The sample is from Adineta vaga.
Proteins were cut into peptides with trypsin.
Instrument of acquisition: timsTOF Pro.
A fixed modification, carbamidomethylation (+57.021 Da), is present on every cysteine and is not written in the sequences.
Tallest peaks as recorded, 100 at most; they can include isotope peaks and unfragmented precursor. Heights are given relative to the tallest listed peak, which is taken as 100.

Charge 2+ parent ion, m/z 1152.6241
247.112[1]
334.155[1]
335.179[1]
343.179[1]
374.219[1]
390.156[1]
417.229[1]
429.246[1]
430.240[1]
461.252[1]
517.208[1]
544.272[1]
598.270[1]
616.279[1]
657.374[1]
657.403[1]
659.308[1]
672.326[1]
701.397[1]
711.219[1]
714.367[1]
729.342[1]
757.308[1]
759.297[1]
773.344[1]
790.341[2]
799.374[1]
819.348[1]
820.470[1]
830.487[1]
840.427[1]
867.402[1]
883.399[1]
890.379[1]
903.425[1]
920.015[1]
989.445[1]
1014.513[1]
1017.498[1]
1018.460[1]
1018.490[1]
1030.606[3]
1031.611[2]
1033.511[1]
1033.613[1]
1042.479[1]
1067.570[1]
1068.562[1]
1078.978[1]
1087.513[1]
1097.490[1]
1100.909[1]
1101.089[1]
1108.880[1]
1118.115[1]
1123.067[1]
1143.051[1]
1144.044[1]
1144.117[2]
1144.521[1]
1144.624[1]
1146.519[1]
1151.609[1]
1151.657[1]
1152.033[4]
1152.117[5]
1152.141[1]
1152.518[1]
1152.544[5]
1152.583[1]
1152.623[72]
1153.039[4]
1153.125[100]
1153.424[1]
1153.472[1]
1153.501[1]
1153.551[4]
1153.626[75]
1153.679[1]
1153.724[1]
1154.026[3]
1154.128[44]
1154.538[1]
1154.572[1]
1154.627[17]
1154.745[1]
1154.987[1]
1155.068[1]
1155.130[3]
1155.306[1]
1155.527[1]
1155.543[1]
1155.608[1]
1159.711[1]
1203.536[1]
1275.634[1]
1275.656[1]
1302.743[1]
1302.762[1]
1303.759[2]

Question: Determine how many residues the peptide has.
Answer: The peptide is 22 residues long.

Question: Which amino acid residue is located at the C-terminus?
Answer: Arginine (R)

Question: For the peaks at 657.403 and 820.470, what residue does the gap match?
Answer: The step is 163.067; tyrosine (Y) has residue mass 163.063 and matches it.

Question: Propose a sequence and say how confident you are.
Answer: AVTEMNGSIVGSKPLYVALAQR
Confidence: high
Alternative assignments: none close

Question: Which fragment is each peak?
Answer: {"374.22": "y(3)+", "657.40": "y(6)+", "790.34": "b(8)+", "820.47": "y(7)+", "903.43": "b(9)+", "1030.61": "y(9)+", "1031.61": "y(9)+ M+1", "1042.48": "b(11)-NH3+", "1067.57": "y(20)++", "1144.12": "prec-NH3++", "1144.62": "prec-NH3++ M+1", "1152.62": "prec++", "1153.13": "prec++ M+1", "1302.76": "y(12)+"}

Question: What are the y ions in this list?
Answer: y3, y6, y7, y9, y12 and y20.